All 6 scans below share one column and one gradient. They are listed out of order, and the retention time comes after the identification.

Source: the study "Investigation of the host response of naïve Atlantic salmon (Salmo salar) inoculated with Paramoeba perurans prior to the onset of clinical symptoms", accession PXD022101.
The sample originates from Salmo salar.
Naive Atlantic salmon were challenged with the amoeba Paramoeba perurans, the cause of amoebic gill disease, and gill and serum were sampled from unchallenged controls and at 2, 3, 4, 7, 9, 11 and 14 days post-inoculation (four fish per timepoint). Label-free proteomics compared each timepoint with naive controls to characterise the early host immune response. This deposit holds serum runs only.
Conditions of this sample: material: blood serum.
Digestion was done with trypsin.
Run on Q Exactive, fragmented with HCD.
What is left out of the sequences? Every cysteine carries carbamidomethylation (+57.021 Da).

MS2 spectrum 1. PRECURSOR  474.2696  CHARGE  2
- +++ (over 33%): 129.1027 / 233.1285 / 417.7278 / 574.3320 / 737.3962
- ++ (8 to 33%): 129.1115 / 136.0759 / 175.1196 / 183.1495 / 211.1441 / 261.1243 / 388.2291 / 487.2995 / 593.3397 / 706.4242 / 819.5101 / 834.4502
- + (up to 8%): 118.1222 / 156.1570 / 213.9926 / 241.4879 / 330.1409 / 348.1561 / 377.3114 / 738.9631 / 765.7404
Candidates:
1) LPYSVVNR | 99%
Fragment assignments:
Y immonium	136.0759
y1+	175.1196
a2+	183.1495
b2+	211.1441
int(PY-CO)	233.1285
int(PY)	261.1243
int(PYS)	348.1561
y3+	388.2291
y7++	417.7278
y4+	487.2995
y5+	574.3320
y6+	737.3962
y7+	834.4502
RT: 25.1 min

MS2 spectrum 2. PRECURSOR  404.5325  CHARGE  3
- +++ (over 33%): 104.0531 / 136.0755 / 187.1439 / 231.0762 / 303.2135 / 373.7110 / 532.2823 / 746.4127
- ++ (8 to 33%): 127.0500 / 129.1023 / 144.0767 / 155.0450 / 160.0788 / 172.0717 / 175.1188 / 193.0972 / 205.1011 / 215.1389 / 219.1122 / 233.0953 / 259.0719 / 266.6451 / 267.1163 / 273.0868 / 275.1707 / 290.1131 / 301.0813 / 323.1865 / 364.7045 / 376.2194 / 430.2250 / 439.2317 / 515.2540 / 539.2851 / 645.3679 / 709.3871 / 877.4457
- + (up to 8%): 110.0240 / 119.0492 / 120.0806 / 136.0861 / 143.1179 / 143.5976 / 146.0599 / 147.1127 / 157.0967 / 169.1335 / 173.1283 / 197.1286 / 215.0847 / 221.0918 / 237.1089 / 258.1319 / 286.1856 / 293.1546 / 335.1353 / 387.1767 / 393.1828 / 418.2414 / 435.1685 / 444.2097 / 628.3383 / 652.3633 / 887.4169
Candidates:
1) NGYMTINDKR | 99%
Fragment assignments:
M immonium	104.0531
Y immonium	136.0755
y2-NH3++	143.5976
a2+	144.0767
b2-NH3+	155.0450
b2+	172.0717
y1+	175.1188
int(TI-CO)	187.1439
int(GY-CO)	193.0972
int(TI-H2O)	197.1286
int(MT-CO)	205.1011
int(MT-H2O)	215.0847
int(TI)	215.1389
int(GY)	221.0918
int(MT)	233.0953
y4-NH3++	258.1319
y4++	266.6451
y2-NH3+	286.1856
y7+++	293.1546
y2+	303.2135
y5++	323.1865
b3+	335.1353
y6-H2O++	364.7045
y6++	373.7110
y3+	418.2414
y7-H2O++	430.2250
y7++	439.2317
int(TIND)	444.2097
y4-NH3+	515.2540
y4+	532.2823
y5-NH3+	628.3383
y5+	645.3679
y6+	746.4127
RT: 18.5 min

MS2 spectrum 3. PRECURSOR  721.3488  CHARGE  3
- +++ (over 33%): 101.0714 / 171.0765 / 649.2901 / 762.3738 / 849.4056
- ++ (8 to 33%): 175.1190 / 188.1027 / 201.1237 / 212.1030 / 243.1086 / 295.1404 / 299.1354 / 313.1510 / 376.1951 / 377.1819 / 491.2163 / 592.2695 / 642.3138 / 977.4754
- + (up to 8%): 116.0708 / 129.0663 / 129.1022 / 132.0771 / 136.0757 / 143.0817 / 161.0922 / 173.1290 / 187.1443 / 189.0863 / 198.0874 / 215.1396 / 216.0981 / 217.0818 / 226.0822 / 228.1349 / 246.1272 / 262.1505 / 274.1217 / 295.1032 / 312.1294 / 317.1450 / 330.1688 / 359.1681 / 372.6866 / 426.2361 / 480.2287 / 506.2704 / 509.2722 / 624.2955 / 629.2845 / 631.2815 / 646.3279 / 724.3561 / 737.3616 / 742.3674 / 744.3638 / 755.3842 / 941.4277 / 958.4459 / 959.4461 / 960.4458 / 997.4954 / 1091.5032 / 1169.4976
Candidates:
1) STQPNTLTDINQSLGTDNSR | 99%
Fragment assignments:
Q immonium	101.0714
a2+	161.0922
b2-H2O+	171.0765
int(SL-CO)	173.1290
y1+	175.1190
int(TL-CO)	187.1443
int(NT-CO)	188.1027
b2+	189.0863
int(NT-H2O)	198.0874
int(SL)	201.1237
int(PN)	212.1030
int(TL)	215.1396
int(NT)	216.0981
int(TD)	217.0818
int(IN)	228.1349
int(NQ)	243.1086
y2+	262.1505
int(PNT-H2O)	295.1404
b3-H2O+	299.1354
int(PNT)	313.1510
b3+	317.1450
y3-NH3+	359.1681
y7-H2O++	372.6866
y3+	376.1951
int(PNTL)	426.2361
y9-H2O++	480.2287
y4+	491.2163
y5+	592.2695
b6+	629.2845
y6-H2O+	631.2815
y6+	649.2901
b7-H2O+	724.3561
b7+	742.3674
y7-H2O+	744.3638
y7+	762.3738
y8+	849.4056
b9-NH3+	941.4277
b9+	958.4459
y9-H2O+	959.4461
y9-NH3+	960.4458
y9+	977.4754
y10+	1091.5032
RT: 32.7 min

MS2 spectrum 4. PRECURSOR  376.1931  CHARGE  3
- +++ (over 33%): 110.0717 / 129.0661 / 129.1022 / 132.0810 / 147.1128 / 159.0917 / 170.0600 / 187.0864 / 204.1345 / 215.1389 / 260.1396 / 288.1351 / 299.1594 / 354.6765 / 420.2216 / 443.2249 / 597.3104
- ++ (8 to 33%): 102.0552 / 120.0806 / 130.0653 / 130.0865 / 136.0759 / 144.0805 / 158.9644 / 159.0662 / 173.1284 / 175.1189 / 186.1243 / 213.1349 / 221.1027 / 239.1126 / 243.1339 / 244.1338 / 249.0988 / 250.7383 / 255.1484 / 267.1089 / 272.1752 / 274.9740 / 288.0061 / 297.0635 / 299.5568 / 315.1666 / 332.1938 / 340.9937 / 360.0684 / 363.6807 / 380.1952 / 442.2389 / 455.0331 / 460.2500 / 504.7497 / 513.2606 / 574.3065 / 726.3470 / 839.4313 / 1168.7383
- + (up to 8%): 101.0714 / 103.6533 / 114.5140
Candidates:
1) TWLEHQQGK | 99%
Fragment assignments:
Q immonium	101.0714
E immonium	102.0552
H immonium	110.0717
y1-H2O+	129.1022
y1-NH3+	130.0865
y1+	147.1128
W immonium	159.0917
y2-H2O+	186.1243
y2+	204.1345
int(LE-CO)	215.1389
int(EH-CO)	239.1126
int(LE)	243.1339
int(EH-H2O)	249.0988
a2+	260.1396
int(EH)	267.1089
b2+	288.1351
y5++	299.1594
y3-NH3+	315.1666
y3+	332.1938
y6-H2O++	354.6765
y6++	363.6807
int(LEH)	380.1952
y7++	420.2216
y4-H2O+	442.2389
y4-NH3+	443.2249
y4+	460.2500
y8-NH3++	504.7497
y8++	513.2606
y5+	597.3104
y6+	726.3470
y7+	839.4313
RT: 17.4 min

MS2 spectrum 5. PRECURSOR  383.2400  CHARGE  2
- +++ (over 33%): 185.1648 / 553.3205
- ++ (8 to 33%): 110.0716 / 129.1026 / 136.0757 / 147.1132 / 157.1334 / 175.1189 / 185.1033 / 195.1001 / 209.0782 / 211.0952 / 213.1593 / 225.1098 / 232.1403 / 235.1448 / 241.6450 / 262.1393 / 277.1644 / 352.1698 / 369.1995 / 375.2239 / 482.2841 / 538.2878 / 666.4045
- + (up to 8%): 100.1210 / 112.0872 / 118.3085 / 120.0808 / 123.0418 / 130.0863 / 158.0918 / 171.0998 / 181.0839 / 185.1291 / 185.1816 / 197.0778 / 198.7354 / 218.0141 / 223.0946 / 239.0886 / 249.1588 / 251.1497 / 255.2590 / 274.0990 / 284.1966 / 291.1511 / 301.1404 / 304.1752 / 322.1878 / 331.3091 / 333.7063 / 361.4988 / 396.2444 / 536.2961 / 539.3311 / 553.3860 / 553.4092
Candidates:
1) VIALHGR | 99%
Fragment assignments:
H immonium	110.0716
R-NH3 immonium	112.0872
int(IA-CO)	157.1334
y1-NH3+	158.0918
y1+	175.1189
int(IA)	185.1291
a2+	185.1648
b2+	213.1593
y2+	232.1403
y4++	241.6450
int(LH)	251.1497
y5++	277.1644
b3+	284.1966
int(ALH)	322.1878
y6++	333.7063
y3-NH3+	352.1698
y3+	369.1995
y4+	482.2841
y5-NH3+	536.2961
y5+	553.3205
y6+	666.4045
RT: 14.0 min

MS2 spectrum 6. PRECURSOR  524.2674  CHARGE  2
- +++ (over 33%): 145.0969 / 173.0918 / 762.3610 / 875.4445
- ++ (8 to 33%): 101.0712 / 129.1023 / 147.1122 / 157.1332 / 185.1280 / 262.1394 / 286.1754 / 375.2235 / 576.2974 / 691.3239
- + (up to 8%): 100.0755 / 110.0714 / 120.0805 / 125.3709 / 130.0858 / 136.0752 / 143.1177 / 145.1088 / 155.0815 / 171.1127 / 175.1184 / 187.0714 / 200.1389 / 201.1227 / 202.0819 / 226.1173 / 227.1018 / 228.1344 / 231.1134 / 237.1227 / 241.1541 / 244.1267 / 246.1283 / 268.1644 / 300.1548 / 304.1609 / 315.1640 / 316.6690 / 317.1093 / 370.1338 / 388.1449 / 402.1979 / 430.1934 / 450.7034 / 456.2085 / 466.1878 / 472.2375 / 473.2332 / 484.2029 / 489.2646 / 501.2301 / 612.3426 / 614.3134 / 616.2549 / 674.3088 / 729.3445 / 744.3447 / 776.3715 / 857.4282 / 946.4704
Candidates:
1) TALADSNIDK | 99%
Fragment assignments:
y1-H2O+	129.1023
y1-NH3+	130.0858
a2+	145.0969
y1+	147.1122
b2-H2O+	155.0815
int(AL-CO)	157.1332
b2+	173.0918
int(AL)	185.1280
int(AD)	187.0714
int(NI-CO)	200.1389
int(SN)	202.0819
int(NI)	228.1344
y2-H2O+	244.1267
y2+	262.1394
b3-H2O+	268.1644
b3+	286.1754
int(LAD)	300.1548
int(SNI)	315.1640
int(DSN)	317.1093
y3+	375.2235
int(ADSN)	388.1449
int(DSNI)	430.1934
b5+	472.2375
y4+	489.2646
y5+	576.2974
y6+	691.3239
y7-H2O+	744.3447
y7+	762.3610
y8-H2O+	857.4282
y8+	875.4445
RT: 17.7 min